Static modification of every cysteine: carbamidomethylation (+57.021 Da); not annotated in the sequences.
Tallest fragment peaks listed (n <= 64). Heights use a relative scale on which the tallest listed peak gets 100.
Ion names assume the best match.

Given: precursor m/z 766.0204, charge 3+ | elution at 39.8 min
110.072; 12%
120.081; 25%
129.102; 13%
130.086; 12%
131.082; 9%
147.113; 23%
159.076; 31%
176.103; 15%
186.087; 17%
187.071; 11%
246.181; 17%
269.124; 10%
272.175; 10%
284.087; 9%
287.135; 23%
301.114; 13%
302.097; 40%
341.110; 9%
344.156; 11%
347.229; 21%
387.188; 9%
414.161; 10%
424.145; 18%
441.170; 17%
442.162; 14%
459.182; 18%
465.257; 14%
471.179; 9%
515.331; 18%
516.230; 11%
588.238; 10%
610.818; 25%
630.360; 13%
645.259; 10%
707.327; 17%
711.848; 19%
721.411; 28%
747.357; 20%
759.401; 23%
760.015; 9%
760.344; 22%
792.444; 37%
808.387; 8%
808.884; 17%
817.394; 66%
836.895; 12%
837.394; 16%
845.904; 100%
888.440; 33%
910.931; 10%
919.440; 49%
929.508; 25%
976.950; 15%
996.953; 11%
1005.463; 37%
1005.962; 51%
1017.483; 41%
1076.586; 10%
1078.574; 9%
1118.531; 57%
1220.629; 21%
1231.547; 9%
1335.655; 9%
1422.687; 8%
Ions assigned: [(147.113, "y1 +K"), (246.181, "y2 +V"), (347.229, "y3 +T"), (721.411, "y7"), (792.444, "y8 +A"), (929.508, "y9 +H"), (465.257, "y9^2"), (1220.629, "y12 +GSF"), (610.818, "y12^2"), (1335.655, "y13 +D"), (1422.687, "y14 +S"), (711.848, "y14^2"), (817.394, "y16^2 +PN"), (845.904, "y17^2 +G"), (919.440, "y18^2 +F"), (976.950, "y19^2 +D"), (1005.463, "y20^2 +G"), (159.076, "b2 +TG"), (287.135, "b3 +Q"), (344.156, "b4 +G"), (459.182, "b5 +D"), (129.102, "y1-H2O"), (130.086, "y1-NH3"), (808.387, "y16-H2O^2"), (808.884, "y16-NH3^2"), (836.895, "y17-H2O^2"), (837.394, "y17-NH3^2"), (910.931, "y18-NH3^2"), (996.953, "y20-NH3^2"), (269.124, "b3-H2O"), (441.170, "b5-H2O"), (588.238, "b6-H2O"), (645.259, "b7-H2O"), (131.082, "a2"), (760.015, "precursor-H2O^3"), (760.344, "precursor-NH3^3"), (186.087, "internal GQ"), (301.114, "internal QGD"), (414.161, "internal PNSD"), (110.072, "immonium H"), (120.081, "immonium F"), (1005.962, "y20^2 M+1")]
Proposed sequence: TGQGDFGPNSDGSFHASSSLTVK (99%)
Modifications: none
Bond coverage: 15 of 22
Protein match: IgG receptor FcRn large subunit p51 (FCGRT, P55899)
Residues: 244-266
Organism: Homo sapiens
Residues the ladder does not order: T1-G2, P8-N9, G12-F14, S17-L20

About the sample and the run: This one is from Homo sapiens. Fragmentation mode: HCD.